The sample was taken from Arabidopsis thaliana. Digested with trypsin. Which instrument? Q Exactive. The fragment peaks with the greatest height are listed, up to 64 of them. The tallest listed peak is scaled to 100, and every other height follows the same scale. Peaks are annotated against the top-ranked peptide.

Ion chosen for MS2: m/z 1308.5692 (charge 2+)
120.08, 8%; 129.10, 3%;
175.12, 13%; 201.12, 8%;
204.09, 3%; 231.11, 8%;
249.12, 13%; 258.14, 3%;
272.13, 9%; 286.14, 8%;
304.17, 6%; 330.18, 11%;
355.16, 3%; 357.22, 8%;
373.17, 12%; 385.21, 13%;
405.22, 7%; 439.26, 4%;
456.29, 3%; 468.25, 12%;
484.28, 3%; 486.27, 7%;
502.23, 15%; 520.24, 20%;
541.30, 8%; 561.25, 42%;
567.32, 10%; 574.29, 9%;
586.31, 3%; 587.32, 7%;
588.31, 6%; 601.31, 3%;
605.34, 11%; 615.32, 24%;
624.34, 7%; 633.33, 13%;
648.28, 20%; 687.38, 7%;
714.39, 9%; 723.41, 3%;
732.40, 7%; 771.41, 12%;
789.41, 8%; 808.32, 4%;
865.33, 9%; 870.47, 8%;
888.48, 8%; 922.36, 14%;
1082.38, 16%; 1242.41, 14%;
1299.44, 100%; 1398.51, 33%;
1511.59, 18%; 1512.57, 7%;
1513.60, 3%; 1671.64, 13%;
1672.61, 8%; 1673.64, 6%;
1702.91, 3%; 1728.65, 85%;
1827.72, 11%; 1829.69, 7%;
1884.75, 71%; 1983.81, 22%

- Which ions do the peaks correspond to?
  immonium F 120.08; y(1) 175.12; int(TV) 201.12; b(2)-H2O 231.11; b(2) 249.12; int(TVG) 258.14; int(VGD) 272.13; int(GDI) 286.14; y(2) 304.17; b(3)-H2O 330.18; int(TVGD) 373.17; int(VGDI) 385.21; b(4) 405.22; b(5)-H2O 502.23; b(5) 520.24; y(4) 561.25; a(6) 605.34; b(6)-H2O 615.32; b(6) 633.33; y(5) 648.28; b(7)-H2O 714.39; b(7) 732.40; b(8)-H2O 771.41; b(8) 789.41; y(6) 808.32; y(7) 865.33; b(9)-H2O 870.47; b(9) 888.48; y(8) 922.36; y(9) 1082.38; y(10) 1242.41; y(11) 1299.44; y(12) 1398.51; y(13) 1511.59; y(14) 1671.64; y(15) 1728.65; y(16) 1827.72; y(17) 1884.75; y(18) 1983.81

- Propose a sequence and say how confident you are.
  FTVGDIVGVGC[+57.0215]LVGC[+57.0215]C[+57.0215]GGC[+57.0215]SPC[+57.0215]ER
Estimated confidence: firm, 99%